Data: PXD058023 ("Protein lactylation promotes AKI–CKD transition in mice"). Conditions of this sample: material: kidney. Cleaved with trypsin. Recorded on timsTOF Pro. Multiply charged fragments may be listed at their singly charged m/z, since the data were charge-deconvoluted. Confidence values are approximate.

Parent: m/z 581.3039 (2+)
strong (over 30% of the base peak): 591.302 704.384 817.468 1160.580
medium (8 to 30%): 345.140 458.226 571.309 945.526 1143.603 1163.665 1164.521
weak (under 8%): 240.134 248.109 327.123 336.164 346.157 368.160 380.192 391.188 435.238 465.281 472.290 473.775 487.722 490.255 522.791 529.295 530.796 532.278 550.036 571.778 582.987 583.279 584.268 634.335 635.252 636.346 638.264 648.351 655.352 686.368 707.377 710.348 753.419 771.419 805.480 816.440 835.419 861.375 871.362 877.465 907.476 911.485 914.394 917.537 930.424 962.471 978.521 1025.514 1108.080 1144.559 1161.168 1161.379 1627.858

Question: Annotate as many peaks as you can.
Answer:
y3+ +DEK: 391.188
y4+ +V: 490.255
y5+ +T: 591.302
y6+ +I: 704.384
y7+ +L: 817.468
y8+ +Q: 945.526
b3+ +DTQ: 345.140
b4+ +L: 458.226
b5+ +I: 571.309
b7+ +TV: 771.419
y6-H2O+: 686.368
b7-H2O+: 753.419

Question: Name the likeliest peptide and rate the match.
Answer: DTQLITVDEK
Conf.: near certain
Other candidates: none

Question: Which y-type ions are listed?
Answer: y3, y4, y5, y6, y7 and y8.

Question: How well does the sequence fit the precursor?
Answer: We calculate m/z 581.3035, so the error is +0.7 ppm.

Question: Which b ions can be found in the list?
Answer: b3, b4, b5 and b7.